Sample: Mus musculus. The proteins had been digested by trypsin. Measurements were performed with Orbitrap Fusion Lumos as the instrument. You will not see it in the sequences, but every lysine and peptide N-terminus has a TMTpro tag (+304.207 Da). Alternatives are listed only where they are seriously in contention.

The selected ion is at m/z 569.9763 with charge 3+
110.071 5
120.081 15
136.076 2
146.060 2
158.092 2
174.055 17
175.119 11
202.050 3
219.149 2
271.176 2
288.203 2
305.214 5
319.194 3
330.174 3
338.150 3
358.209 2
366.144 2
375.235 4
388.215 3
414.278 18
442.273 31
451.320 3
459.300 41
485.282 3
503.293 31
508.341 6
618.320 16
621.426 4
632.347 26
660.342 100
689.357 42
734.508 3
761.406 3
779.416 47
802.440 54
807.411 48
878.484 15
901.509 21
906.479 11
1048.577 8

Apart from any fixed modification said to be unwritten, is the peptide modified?
Yes. To be listed: dioxidation on W2.

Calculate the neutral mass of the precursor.
(m/z − 1.00728) × 3 = 1706.907 Da.

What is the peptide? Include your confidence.
HW(+31.99)FVLADQSLR
Probability correct: 90%

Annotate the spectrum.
{"660.342": "b2", "802.440": "y7", "807.411": "b3", "779.416": "a3", "689.357": "y6", "442.273": "b1", "503.293": "y4", "632.347": "a2", "901.509": "y8", "414.278": "a1", "618.320": "y5", "878.484": "a4", "120.081": "immonium F", "906.479": "b4", "175.119": "y1", "1048.577": "y9", "110.071": "immonium H", "305.214": "whole tag", "375.235": "y3", "338.150": "internal-W(+31.99)F-CO", "485.282": "y4-H2O", "366.144": "internal-W(+31.99)F", "158.092": "y1-NH3", "288.203": "y2", "271.176": "y2-NH3", "358.209": "y3-NH3"}

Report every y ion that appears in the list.
y1, y2, y3, y4, y5, y6, y7, y8 and y9.

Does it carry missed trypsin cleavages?
None were missed.

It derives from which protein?
Myosin phosphatase Rho-interacting protein (Mprip, P97434), residues 405 to 415 (other genes whose proteins hold it: 2).

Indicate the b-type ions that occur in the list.
b1, b2, b3 and b4.